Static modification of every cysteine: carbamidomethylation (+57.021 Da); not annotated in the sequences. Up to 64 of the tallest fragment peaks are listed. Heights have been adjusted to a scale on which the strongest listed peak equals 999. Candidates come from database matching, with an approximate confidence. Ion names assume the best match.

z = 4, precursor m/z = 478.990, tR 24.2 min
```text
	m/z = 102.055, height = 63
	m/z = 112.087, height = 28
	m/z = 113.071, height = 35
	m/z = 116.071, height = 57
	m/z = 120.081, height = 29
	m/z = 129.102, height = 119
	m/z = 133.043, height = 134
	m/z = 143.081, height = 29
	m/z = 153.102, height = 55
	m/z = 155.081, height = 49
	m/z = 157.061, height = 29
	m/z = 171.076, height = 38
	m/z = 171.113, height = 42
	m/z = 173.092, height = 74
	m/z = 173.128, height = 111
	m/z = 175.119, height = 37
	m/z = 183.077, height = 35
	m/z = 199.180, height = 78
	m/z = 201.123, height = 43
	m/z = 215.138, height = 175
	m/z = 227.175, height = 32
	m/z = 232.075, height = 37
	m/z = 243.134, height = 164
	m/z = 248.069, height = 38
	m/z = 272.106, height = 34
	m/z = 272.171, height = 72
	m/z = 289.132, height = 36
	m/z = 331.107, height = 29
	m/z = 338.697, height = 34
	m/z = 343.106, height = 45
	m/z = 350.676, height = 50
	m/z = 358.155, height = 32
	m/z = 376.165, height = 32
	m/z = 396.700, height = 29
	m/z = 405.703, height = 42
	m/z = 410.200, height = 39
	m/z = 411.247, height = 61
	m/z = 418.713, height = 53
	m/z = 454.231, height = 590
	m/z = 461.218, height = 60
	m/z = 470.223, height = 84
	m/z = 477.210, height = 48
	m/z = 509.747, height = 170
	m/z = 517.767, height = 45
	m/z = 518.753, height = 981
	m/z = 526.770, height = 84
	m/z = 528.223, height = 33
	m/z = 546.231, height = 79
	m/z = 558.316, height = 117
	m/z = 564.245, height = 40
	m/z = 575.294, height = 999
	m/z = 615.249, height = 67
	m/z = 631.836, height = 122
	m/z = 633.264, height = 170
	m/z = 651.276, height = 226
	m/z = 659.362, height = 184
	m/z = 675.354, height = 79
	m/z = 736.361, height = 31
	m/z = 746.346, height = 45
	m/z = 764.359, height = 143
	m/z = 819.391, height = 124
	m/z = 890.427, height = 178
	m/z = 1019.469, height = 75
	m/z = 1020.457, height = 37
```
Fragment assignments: y1 +P = 116.071, y2 +R = 272.171, y5(2+) +TFR = 338.697, y6(2+) +C = 418.713, y7(2+) +A = 454.231, y8(2+) +E = 518.753, y9(2+) +L = 575.294, y10(2+) +L = 631.836, y11(2+) +S = 675.354, b2 +KC = 289.132, b3 +S = 376.165, b4 +T = 477.210, b5 +S = 564.245, b6 +S = 651.276, b7 +L = 764.359, y3-17 = 411.247, y4-17 = 558.316, y5-17 = 659.362, y6-17 = 819.391, y6-17(2+) = 410.200, y7-17 = 890.427, y8-17 = 1019.469, y8-18(2+) = 509.747, b2-17 = 272.106, b3-18 = 358.155, b5-18 = 546.231, b6-18 = 633.264, b7-18 = 746.346, a7 = 736.361, internal-SL-28 = 173.128, internal-LL-28 = 199.180, internal-SL = 201.123, internal-LE-28 = 215.138, internal-LL = 227.175, internal-AC = 232.075, internal-LE = 243.134, internal-CS = 248.069, Imm-E = 102.055, Imm-R-17 = 112.087, Imm-F = 120.081, Imm-C(cam) = 133.043
Call: KCSTSSLLEACTFRRP
Certainty: 0.99
Modified residues: only the fixed ones | Theoretical neutral mass: 1911.9295 Da | Intensity explained: 83% | Bond coverage: 12 of 15 | Protein match: Serotransferrin (TF, P02787) | Position in protein: 683-698 | Organism: Homo sapiens | Precursor neutral mass: 1911.931 Da | Order not shown by the fragments: K1-C2, T12-R14

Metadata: Sample origin: Homo sapiens. The study maps proteome changes in primary human peripheral blood mononuclear cells upon inflammatory stimulation and subsequent dexamethasone treatment. This dataset holds the secreted proteins (supernatant) of untreated control cells from three donors, each measured twice. Cell culture supernatant of untreated PBMCs; proteins digested and analysed by shotgun LC-MS/MS on a Q Exactive. Sample conditions: material: peripheral blood mononuclear cell culture supernatant; treatment: untreated control; extract: secreted proteins; method: Q Exactive shotgun proteomics. The technique used to fragment the peptides was HCD.